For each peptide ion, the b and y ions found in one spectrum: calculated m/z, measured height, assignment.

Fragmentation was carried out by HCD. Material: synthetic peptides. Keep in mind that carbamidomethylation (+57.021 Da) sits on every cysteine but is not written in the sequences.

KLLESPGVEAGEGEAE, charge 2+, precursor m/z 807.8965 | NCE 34
148.060 691 y1
219.098 999 y2
242.186 58 b2
348.140 28 y3
355.270 114 b3
405.162 55 y4
412.747 25 b8²⁺
477.269 92 b9²⁺
484.313 165 b4
512.787 54 b10²⁺
534.204 12 y5
571.345 280 b5
591.226 51 y6
605.819 23 b12²⁺
634.330 25 b13²⁺
662.263 45 y7
668.398 33 b6
725.419 127 b7
791.305 19 y8
824.488 341 b8
953.530 302 b9
1024.567 176 b10
1044.448 63 y11
1081.589 150 b11
1131.480 11 y12
1210.631 106 b12
1267.653 74 b13
1396.695 43 b14

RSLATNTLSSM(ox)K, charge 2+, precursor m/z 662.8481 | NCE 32
147.113 999 y1
294.148 582 y2
372.704 482 b7²⁺
381.180 506 y3
428.262 140 b4
468.212 519 y4
472.762 203 b9²⁺
643.352 302 b6
744.400 685 b7
857.484 875 b8
944.516 606 b9
1031.548 598 b10
1178.583 241 b11

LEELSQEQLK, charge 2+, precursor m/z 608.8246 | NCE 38
147.113 846 y1
243.134 999 b2
260.197 141 y2
372.177 394 b3
388.255 98 y3
517.298 311 y4
645.357 154 y5
732.389 658 y6
845.473 368 y7
974.515 434 y8
1103.558 183 y9

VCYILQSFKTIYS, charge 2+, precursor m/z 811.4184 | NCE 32
106.050 13 y1
260.106 999 b2
269.113 501 y2
423.170 731 b3
536.254 219 b4
611.340 120 y5
620.823 52 b10²⁺
649.338 70 b5
758.408 70 y6
777.396 67 b6
845.440 99 y7
864.428 41 b7
973.499 71 y8
1011.497 43 b8
1086.583 150 y9
1139.592 14 b9
1199.667 39 y10
1240.639 229 b10
1353.724 54 b11
1362.730 56 y11

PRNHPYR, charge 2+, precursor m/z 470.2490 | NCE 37
175.119 999 y1
253.135 62 b4²⁺
254.161 286 b2
286.651 25 y4²⁺
301.662 104 b5²⁺
338.182 61 y2
343.672 26 y5²⁺
368.204 158 b3
383.193 63 b6²⁺
421.723 112 y6²⁺
435.235 636 y3
505.263 691 b4
572.294 280 y4
602.316 46 b5
686.337 515 y5
765.379 232 b6

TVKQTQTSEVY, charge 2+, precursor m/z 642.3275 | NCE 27
182.081 642 y1
201.123 321 b2
281.150 700 y2
329.218 40 b3
343.695 22 b6²⁺
394.219 117 b7²⁺
410.192 30 y3
437.735 91 b8²⁺
457.277 98 b4
497.224 36 y4
502.256 431 b9²⁺
551.791 89 b10²⁺
558.325 107 b5
598.272 40 y5
686.383 213 b6
726.330 28 y6
787.431 157 b7
874.463 129 b8
955.437 15 y8
1003.505 999 b9
1083.532 268 y9
1102.574 186 b10

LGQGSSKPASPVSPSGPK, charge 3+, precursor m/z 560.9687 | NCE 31
147.113 54 y1
171.113 157 b2
243.140 27 y5²⁺
244.166 65 y2
286.656 21 y6²⁺
299.171 92 b3
301.187 234 y3
384.716 727 y8²⁺
428.232 94 y9²⁺
457.241 27 b10²⁺
485.272 291 y5
505.767 38 b11²⁺
512.277 168 y11²⁺
555.301 161 b12²⁺
572.304 578 y6
576.325 130 y12²⁺
619.841 88 y13²⁺
658.352 53 b7
663.357 81 y14²⁺
671.372 274 y7
691.867 435 y15²⁺
755.405 79 b8
768.425 632 y8
855.457 185 y9
913.474 119 b10
926.494 81 y10
1023.547 999 y11